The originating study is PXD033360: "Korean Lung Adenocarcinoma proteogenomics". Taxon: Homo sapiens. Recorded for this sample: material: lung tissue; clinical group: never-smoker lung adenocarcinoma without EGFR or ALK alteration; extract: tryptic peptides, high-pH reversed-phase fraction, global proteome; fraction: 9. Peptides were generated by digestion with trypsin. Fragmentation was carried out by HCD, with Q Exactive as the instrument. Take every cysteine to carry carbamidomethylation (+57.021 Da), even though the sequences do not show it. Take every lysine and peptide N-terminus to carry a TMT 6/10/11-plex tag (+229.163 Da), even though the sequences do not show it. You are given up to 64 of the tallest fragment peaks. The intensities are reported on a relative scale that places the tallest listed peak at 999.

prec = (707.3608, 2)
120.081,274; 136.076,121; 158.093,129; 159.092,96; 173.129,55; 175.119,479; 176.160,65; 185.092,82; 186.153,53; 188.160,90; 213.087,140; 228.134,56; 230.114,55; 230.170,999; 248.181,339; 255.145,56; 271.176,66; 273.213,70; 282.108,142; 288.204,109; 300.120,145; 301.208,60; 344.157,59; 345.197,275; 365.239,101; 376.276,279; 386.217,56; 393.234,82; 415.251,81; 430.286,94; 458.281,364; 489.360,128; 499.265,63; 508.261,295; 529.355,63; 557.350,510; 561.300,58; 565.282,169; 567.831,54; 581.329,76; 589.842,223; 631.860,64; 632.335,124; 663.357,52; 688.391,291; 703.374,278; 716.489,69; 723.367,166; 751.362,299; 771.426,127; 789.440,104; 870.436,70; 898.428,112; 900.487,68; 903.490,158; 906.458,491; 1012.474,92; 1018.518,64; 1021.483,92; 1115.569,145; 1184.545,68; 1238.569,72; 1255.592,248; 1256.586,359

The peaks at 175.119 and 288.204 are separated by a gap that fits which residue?
The gap is 113.085, which matches leucine or isoleucine (L/I), residue mass 113.084.

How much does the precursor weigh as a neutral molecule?
Neutral mass: 1412.707 Da; formula: (m/z − 1.00728) × 2.

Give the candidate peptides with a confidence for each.
  YDGWFNNLR (0.99)

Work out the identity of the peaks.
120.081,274 [immonium F]; 136.076,121 [immonium Y]; 158.093,129 [y1-NH3+]; 159.092,96 [immonium W]; 173.129,55 [unknown]; 175.119,479 [y1+]; 176.160,65 [unknown]; 185.092,82 [unknown]; 186.153,53 [unknown]; 188.160,90 [unknown]; 213.087,140 [unknown]; 228.134,56 [unknown]; 230.114,55 [unknown]; 230.170,999 [whole tag]; 248.181,339 [unknown]; 255.145,56 [unknown]; 271.176,66 [y2-NH3+]; 273.213,70 [unknown]; 282.108,142 [unknown]; 288.204,109 [y2+]; 300.120,145 [unknown]; 301.208,60 [unknown]; 344.157,59 [unknown]; 345.197,275 [unknown]; 365.239,101 [a1+]; 376.276,279 [unknown]; 386.217,56 [unknown]; 393.234,82 [b1+]; 415.251,81 [unknown]; 430.286,94 [unknown]; 458.281,364 [unknown]; 489.360,128 [unknown]; 499.265,63 [y4-NH3+]; 508.261,295 [b2+]; 529.355,63 [unknown]; 557.350,510 [unknown]; 561.300,58 [unknown]; 565.282,169 [b3+]; 567.831,54 [unknown]; 581.329,76 [unknown]; 589.842,223 [unknown]; 631.860,64 [unknown]; 632.335,124 [unknown]; 663.357,52 [y5+]; 688.391,291 [unknown]; 703.374,278 [unknown]; 716.489,69 [unknown]; 723.367,166 [a4+]; 751.362,299 [b4+]; 771.426,127 [unknown]; 789.440,104 [unknown]; 870.436,70 [a5+]; 898.428,112 [b5+]; 900.487,68 [unknown]; 903.490,158 [unknown]; 906.458,491 [y7+]; 1012.474,92 [b6+]; 1018.518,64 [unknown]; 1021.483,92 [y8+]; 1115.569,145 [unknown]; 1184.545,68 [unknown]; 1238.569,72 [unknown]; 1255.592,248 [unknown]; 1256.586,359 [unknown]

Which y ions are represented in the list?
y1, y2, y5, y7 and y8.